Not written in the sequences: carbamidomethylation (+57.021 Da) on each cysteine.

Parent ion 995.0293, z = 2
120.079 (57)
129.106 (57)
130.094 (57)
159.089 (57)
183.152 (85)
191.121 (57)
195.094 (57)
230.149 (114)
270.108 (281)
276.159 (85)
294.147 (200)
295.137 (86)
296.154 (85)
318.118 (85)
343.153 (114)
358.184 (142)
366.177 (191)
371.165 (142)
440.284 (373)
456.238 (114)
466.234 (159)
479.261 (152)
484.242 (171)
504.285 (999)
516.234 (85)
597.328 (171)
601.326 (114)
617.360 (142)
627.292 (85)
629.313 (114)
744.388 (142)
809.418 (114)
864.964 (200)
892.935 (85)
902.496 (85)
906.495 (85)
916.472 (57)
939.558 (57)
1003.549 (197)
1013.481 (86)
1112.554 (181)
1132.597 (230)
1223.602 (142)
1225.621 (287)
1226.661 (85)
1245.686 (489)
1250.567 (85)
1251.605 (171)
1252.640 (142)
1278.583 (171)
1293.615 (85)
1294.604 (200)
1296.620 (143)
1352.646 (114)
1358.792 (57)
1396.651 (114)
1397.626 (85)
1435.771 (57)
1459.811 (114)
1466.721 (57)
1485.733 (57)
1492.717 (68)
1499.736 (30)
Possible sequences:
  IFPGDTILETGEVIPLM(+15.99)K [very high, 99%]
Modified residues: oxidation on M17
Formula: C91H149N19O28S
Calculated mass: 1988.0540 Da
Cleavages seen: 9 of 17
Residues whose order the peaks leave open: I1-F2, P3-D5, T6-I7, G11-V13, P15-L16, M17-K18
Matched peaks: y2 +M(+15.99)K (294.15) | y4 +PL (504.29) | y5 +I (617.36) | y8 +GEV (902.50) | y9 +T (1003.55) | y10 +E (1132.60) | y11 +L (1245.69) | y13 +TI (1459.81) | y16++ +PGD (864.96) | b7 (744.39) | y2-CH4SO (230.15) | y4-CH4SO (440.28) | int(PGD) (270.11) | int(PGDTI) (484.24) | int(PGDTIL) (597.33) | imm F (120.08)

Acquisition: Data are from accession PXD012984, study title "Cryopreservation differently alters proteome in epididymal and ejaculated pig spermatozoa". The biological material was derived from Sus scrofa domesticus. Sperm pellets extracted in urea/thiourea/CHAPS buffer, cleaned by 1D SDS-PAGE, in-gel trypsin digestion; nanoLC C18 180 min gradient on TripleTOF 5600, data-dependent acquisition for the spectral library and SWATH for quantification. Conditions of this sample: material: spermatozoa. The digestion used trypsin. Instrument | TripleTOF 5600.